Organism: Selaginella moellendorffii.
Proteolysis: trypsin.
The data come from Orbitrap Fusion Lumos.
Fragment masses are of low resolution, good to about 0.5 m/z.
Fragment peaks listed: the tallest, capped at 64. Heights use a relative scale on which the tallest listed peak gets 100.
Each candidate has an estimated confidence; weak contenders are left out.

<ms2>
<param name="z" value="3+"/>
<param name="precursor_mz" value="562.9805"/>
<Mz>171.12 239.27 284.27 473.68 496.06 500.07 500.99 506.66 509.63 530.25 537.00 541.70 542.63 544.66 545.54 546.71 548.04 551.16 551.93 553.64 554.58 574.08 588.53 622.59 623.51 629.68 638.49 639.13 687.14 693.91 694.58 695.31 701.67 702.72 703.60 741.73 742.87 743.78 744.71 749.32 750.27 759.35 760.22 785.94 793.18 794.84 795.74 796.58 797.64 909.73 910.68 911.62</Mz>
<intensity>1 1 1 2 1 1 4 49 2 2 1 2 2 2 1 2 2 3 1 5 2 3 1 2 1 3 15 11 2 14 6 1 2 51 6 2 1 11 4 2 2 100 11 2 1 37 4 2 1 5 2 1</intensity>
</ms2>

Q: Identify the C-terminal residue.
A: That is lysine (K).

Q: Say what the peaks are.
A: y4 at 473.68, y11 2+ at 574.08, y12 2+ at 638.49, y13 2+ at 702.72, y14 2+ at 759.35, y14 3+ at 506.66, y15 2+ at 794.84, b7 at 741.73, y12-H2O 2+ at 629.68, b7 13C at 742.87

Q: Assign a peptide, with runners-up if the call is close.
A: VAIQEEASSAIDVVKK, probability 99%